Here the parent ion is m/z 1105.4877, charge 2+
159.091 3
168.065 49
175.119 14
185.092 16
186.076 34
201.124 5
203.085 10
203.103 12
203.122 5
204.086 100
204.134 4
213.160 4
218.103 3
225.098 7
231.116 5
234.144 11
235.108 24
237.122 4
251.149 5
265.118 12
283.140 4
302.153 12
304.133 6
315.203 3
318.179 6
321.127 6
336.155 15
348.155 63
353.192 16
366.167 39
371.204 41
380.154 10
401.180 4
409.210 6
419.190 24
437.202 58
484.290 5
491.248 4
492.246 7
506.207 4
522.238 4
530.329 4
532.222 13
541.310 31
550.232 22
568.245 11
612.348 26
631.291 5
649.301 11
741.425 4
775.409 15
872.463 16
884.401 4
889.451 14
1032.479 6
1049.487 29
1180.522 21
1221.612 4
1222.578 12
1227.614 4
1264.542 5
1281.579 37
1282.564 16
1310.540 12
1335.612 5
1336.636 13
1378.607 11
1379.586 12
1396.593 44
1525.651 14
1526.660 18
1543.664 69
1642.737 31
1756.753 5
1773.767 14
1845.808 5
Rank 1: TTYAMVFDTMC[Carbamidomethyl]NYAGLHSK
Confidence in the match: secure
Molecular formula: C96H144N24O30S3
Monoisotopic mass: 2208.9642 Da
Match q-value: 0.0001
Organism: Dreissena polymorpha
Residues whose order the peaks leave open: S18-K19
Annotation:
y13 1543.664
b3-H2O 348.155
b4 437.202
y12 1396.593
y3 371.204
b3 366.167
y11 1281.579
y14 1642.737
y5 541.310
y9 1049.487
y6 612.348
b4-H2O 419.190
int(YA) 235.108
b5-H2O 550.232
y10 1180.522
y13-NH3 1526.660
y3-H2O 353.192
b2-H2O 185.092
int(TYA) 336.155
y7 775.409
y15 1773.767
y8 889.451
y13-H2O 1525.651
b2 203.103
int(AMV) 302.153
int(TY) 265.118
y12-NH3 1379.586
y2 234.144
y12-H2O 1378.607
b5 568.245
b6-H2O 649.301
int(AM) 203.085
int(HS) 225.098
a4 409.210
int(MV-CO) 203.122
int(LH) 251.149
y15-NH3 1756.753
int(MV) 231.116
y11-NH3 1264.542
y4 484.290
int(TY-CO) 237.122

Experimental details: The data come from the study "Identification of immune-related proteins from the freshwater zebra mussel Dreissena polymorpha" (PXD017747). Organism of origin: Dreissena polymorpha. Proteolysis was carried out with trypsin. The instrument used was Q Exactive HF.